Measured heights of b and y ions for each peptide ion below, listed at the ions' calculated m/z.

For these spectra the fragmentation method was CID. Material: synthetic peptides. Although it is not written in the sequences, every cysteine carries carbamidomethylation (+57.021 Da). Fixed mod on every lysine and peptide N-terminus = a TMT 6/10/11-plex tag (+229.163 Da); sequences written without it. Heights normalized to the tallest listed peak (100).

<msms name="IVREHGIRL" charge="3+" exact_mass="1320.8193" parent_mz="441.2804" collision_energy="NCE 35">
<mass_to_charge>364.237 595.367 299.716 517.819 458.309 461.277 343.254 432.766 490.293</mass_to_charge>
<y>100 100 75 75 50 50 25 25 25</y>
<ion>"b4²⁺" "y5" "b3²⁺" "b7²⁺" "y4" "b6²⁺" "b1" "b5²⁺" "y8²⁺"</ion>
</msms>

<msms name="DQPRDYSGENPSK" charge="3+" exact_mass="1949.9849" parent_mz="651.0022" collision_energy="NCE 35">
<mass_to_charge>560.361 803.905 696.323 421.222 639.302 345.197 674.403 739.875 1110.563 376.276 473.256 463.308 280.684 363.708 574.780 546.270 788.365 860.468 841.437 1391.639 744.849 502.754 691.349 1277.596 337.705 474.253 947.500 402.227 555.785 570.308 613.299 1148.553 1225.590 726.410</mass_to_charge>
<y>100 93 87 85 59 57 41 28 24 22 22 21 12 9 9 8 8 7 6 6 5 4 4 4 3 3 3 2 2 2 2 2 2 1</y>
<ion>"y3" "y12²⁺" "b10²⁺" "b5²⁺" "b9²⁺" "b1" "y4" "y11²⁺" "y8" "y1" "b2" "y2" "y3²⁺" "b4²⁺" "b8²⁺" "b7²⁺" "b12²⁺" "y6" "b5" "b10" "b11²⁺" "b6²⁺" "y10²⁺" "b9" "y4²⁺" "y7²⁺" "y7" "y5²⁺" "y8²⁺" "b3" "y9²⁺" "b8" "y9" "b4"</ion>
</msms>

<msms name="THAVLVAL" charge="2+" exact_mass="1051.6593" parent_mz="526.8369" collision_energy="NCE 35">
<mass_to_charge>461.290 425.771 376.237 751.466 319.695 638.382 850.535 203.139 302.207 415.292 539.314</mass_to_charge>
<y>100 88 55 9 7 7 5 2 2 2 1</y>
<ion>"b7²⁺" "b6²⁺" "b5²⁺" "b5" "b4²⁺" "b4" "b6" "y2" "y3" "y4" "b3"</ion>
</msms>

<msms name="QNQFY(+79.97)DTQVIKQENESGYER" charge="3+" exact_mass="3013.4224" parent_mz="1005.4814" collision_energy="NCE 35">
<mass_to_charge>955.495 952.490 1105.455 1420.663 734.865 791.407 611.278 1202.583 1081.040 854.364 840.941 1111.465 1329.108 600.330 747.399 983.406 472.272 990.428 1334.562 358.229 1016.519 1433.630 1468.723 1546.714 740.321 904.971 1208.057 524.246 1134.523 1138.062 1206.503 1272.086 1581.807 1246.099 1274.610 1356.141 467.225 1013.008 1909.982</mass_to_charge>
<y>100 36 35 17 16 16 15 15 14 13 12 10 10 8 8 8 6 6 6 5 5 5 5 5 4 4 4 3 3 3 3 3 3 2 2 2 1 1 1</y>
<ion>"y14²⁺" "b11²⁺" "b6" "b19²⁺" "y10²⁺" "y11²⁺" "y5" "b15²⁺" "b13²⁺" "y7" "y12²⁺" "y9" "y19²⁺" "b3" "b4" "y8" "b2" "b5" "b8" "b1" "b12²⁺" "b9" "y10" "b10" "y6" "y13²⁺" "y17²⁺" "y4" "y16²⁺" "b14²⁺" "b7" "y18²⁺" "y11" "b16²⁺" "b17²⁺" "b18²⁺" "y3" "y15²⁺" "y14"</ion>
</msms>

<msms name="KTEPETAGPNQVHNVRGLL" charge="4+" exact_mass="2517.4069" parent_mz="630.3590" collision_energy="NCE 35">
<mass_to_charge>808.479 806.441 608.353 636.864 409.263 671.420 851.455 855.975 742.411 572.834 404.743 616.672 522.310 796.445 907.547 557.377 654.686 687.884 738.408 458.309 817.518 610.987 652.365 758.750 587.428 739.743 344.742 454.277 575.328 458.925 802.929 567.973 1215.698 1272.720 294.218 535.622 623.854 1035.606 1043.614 1149.649 1303.723 492.607 644.669 685.390 966.500 1031.060 1144.661 1246.702</mass_to_charge>
<y>100 89 79 73 57 50 45 45 42 35 34 23 22 22 20 18 16 11 11 10 10 9 8 8 6 6 5 5 5 4 4 3 3 3 2 2 2 2 2 2 2 1 1 1 1 1 1 1</y>
<ion>"y7" "b11²⁺" "b7²⁺" "b8²⁺" "b3²⁺" "y6" "y16²⁺" "b12²⁺" "b10²⁺" "b6²⁺" "y7²⁺" "b13³⁺" "b5²⁺" "b18³⁺" "y8" "y5" "b14³⁺" "y13²⁺" "y14²⁺" "y4" "b3" "y17³⁺" "y12²⁺" "b17³⁺" "b1" "b16³⁺" "b2²⁺" "y8²⁺" "y10²⁺" "y13³⁺" "y15²⁺" "y16³⁺" "b7" "b8" "b1²⁺" "y15³⁺" "y11²⁺" "y9" "b5" "y10" "y12" "y14³⁺" "y18³⁺" "b9²⁺" "y18²⁺" "b15²⁺" "b6" "y11"</ion>
</msms>

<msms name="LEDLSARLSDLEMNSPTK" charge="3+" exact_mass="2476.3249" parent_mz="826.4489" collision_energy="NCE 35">
<mass_to_charge>665.364 946.011 587.324 1148.618 786.428 574.376 952.485 661.408 906.492 775.451 787.440 1068.046 908.969 376.276 1003.525 472.297 700.408 851.948 343.254 507.793 721.906 858.477 889.469 1051.536 1035.534 477.323 607.851 810.435 1329.721 564.335 675.842 732.384 845.953 1571.848 1014.578 1127.662 1350.677 1463.761</mass_to_charge>
<y>100 63 45 36 34 26 18 15 15 13 13 13 12 11 11 7 7 7 6 6 6 6 6 6 5 3 3 3 3 2 2 2 2 2 1 1 1 1</y>
<ion>"b10²⁺" "y15²⁺" "b3" "y8" "b12²⁺" "y3" "b15²⁺" "y4" "y6" "y5" "b5" "y17²⁺" "b14²⁺" "y1" "y16²⁺" "b2" "b4" "b13²⁺" "b1" "b7²⁺" "b11²⁺" "b6" "y14²⁺" "b17²⁺" "y7" "y2" "b9²⁺" "y12²⁺" "b10" "b8²⁺" "y10²⁺" "y11²⁺" "y13²⁺" "b12" "b7" "b8" "y10" "y11"</ion>
</msms>

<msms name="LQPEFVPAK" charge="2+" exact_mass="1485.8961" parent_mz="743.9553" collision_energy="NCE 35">
<mass_to_charge>544.366 1016.598 471.313 943.545 343.254 844.477 376.276 643.434 697.408 790.502 1144.656 1111.635 919.545 447.313 572.832</mass_to_charge>
<y>100 95 89 49 34 21 19 19 14 13 13 6 4 3 1</y>
<ion>"y3" "y7" "b2" "b6" "b1" "b5" "y1" "y4" "b4" "y5" "y8" "b8" "y6" "y2" "y8²⁺"</ion>
</msms>

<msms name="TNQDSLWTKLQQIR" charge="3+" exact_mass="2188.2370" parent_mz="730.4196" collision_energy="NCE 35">
<mass_to_charge>688.346 751.456 951.528 888.462 1008.070 887.499 930.020 766.927 651.398 775.378 808.970 544.320 657.404 823.469 707.940 1115.710 416.262 445.261 507.835 558.359 573.319 1014.662 1074.542 1301.789 288.203 331.218 872.999 1175.589</mass_to_charge>
<y>100 89 51 40 40 34 28 19 17 15 15 13 13 13 9 9 8 8 8 8 8 8 6 6 4 4 4 2</y>
<ion>"b4" "y10²⁺" "b12²⁺" "b6" "b13²⁺" "b11²⁺" "y13²⁺" "b9²⁺" "y8²⁺" "b5" "y11²⁺" "y4" "y5" "b10²⁺" "y9²⁺" "y7" "y3" "b2" "y6²⁺" "y7²⁺" "b3" "y6" "b7" "y8" "y2" "b1" "y12²⁺" "b8"</ion>
</msms>

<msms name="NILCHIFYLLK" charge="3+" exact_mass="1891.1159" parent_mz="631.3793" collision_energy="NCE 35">
<mass_to_charge>645.847 564.315 490.781 702.389 912.576 434.239 489.360 765.507 376.276 602.444 758.931 730.412 867.471 570.381 1025.660 581.863 457.297 774.962 980.555 344.213 513.333 718.420</mass_to_charge>
<y>100 93 87 81 74 73 67 49 47 42 29 26 21 8 6 5 3 2 2 1 1 1</y>
<ion>"b8²⁺" "b7²⁺" "b6²⁺" "b9²⁺" "y5" "b5²⁺" "y2" "y4" "y1" "y3" "b10²⁺" "b4" "b5" "b3" "y6" "y7²⁺" "b2" "y10²⁺" "b6" "b1" "y6²⁺" "y9²⁺"</ion>
</msms>

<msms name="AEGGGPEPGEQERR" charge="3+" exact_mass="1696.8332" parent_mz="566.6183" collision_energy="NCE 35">
<mass_to_charge>436.223 827.410 549.270 601.314 634.803 544.293 762.368 430.250 1367.628 166.114 294.664 331.220 175.119 699.324 230.635 698.367 301.207 871.438 1110.526 359.186 387.696 717.364 774.385</mass_to_charge>
<y>100 43 18 16 13 11 10 7 7 5 5 5 4 4 3 3 2 2 2 1 1 1 1</y>
<ion>"y7²⁺" "b7" "y9²⁺" "b5" "y12²⁺" "b4" "b13²⁺" "b2" "b12" "y2²⁺" "y4²⁺" "y2" "y1" "y13²⁺" "y3²⁺" "b6" "b1" "y7" "b10" "y5²⁺" "y6²⁺" "y5" "y6"</ion>
</msms>

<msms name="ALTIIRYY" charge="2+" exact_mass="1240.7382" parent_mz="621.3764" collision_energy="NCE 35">
<mass_to_charge>449.308 628.423 941.545 741.507 828.461 515.339 530.839 301.207 414.291 345.145 727.414 501.246 614.330 471.276 897.608</mass_to_charge>
<y>100 31 26 25 23 22 21 18 14 8 7 6 5 4 2</y>
<ion>"b6²⁺" "b4" "y7" "b5" "y6" "b3" "b7²⁺" "b1" "b2" "y2" "y5" "y3" "y4" "y7²⁺" "b6"</ion>
</msms>

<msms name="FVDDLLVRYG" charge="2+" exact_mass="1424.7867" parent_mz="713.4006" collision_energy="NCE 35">
<mass_to_charge>591.334 594.353 720.440 706.361 835.467 377.239 819.445 932.529 476.307 494.272 950.494 1049.563 1031.597 395.204 607.356 239.103 525.285 475.751</mass_to_charge>
<y>100 78 73 71 61 22 22 22 14 11 11 11 9 8 8 6 2 1</y>
<ion>"b3" "b8²⁺" "y6" "b4" "y7" "b1" "b5" "b6" "b2" "y4" "y8" "y9" "b7" "y3" "y5" "y2" "y9²⁺" "y8²⁺"</ion>
</msms>